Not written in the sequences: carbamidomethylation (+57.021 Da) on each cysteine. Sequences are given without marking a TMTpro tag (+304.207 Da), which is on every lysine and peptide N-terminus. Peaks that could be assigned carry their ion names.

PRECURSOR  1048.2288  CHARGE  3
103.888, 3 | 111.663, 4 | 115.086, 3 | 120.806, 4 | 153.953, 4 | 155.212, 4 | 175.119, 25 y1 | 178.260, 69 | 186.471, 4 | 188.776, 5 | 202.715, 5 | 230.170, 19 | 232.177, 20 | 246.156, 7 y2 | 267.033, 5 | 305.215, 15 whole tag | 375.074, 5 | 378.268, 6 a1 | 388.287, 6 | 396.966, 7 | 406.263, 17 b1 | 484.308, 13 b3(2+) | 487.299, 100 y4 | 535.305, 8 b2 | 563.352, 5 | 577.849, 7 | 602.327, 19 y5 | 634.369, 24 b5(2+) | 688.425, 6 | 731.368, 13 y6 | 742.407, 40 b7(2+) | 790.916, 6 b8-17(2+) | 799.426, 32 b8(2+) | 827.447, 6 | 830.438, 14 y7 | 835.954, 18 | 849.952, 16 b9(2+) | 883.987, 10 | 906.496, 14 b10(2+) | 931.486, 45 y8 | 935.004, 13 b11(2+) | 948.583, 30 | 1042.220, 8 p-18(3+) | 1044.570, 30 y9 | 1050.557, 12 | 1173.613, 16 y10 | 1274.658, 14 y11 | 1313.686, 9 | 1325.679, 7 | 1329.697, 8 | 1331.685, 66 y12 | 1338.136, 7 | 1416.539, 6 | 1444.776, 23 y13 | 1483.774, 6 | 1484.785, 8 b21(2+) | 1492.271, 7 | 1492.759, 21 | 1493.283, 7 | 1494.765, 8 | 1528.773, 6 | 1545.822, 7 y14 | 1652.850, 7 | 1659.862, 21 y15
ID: TEKWNTDNTLGTEITVEDQLAR (confidence 99%)
Modifications: only the fixed ones
Theoretical neutral mass: 3141.6439 Da
Precursor mass error: +6.6 ppm
Taxon: Mus musculus
Measured neutral mass: 3141.665 Da
Cleavage: one end was not made by the enzyme
Order not shown by the fragments: W4-N5, T6-D7, Q19-L20

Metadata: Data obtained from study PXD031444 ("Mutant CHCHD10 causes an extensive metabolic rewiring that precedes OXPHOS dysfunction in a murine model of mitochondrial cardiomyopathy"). Taxon: Mus musculus. The sample: material: heart. Proteolysis was carried out with trypsin. Tandem mass spectra were obtained on Orbitrap Fusion Lumos by means of HCD fragmentation.